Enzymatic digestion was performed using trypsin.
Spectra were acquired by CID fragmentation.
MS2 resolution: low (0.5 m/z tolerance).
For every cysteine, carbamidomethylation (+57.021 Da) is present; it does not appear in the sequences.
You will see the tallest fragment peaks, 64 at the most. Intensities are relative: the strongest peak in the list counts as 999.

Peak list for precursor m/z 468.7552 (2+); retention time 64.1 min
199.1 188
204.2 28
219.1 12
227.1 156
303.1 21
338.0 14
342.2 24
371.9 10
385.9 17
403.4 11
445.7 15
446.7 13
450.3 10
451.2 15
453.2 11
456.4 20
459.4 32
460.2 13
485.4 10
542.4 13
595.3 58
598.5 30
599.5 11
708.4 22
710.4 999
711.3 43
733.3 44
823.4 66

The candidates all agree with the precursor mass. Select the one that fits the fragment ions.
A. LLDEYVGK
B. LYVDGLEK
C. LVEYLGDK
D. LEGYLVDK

A

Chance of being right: 95%
Fragment matches: [(199.1, "a2"), (204.2, "y2"), (227.1, "b2"), (303.1, "y3"), (342.2, "b3"), (453.2, "b4-H2O"), (595.3, "y5"), (710.4, "y6"), (711.3, "y6 isotope"), (733.3, "b6"), (823.4, "y7")]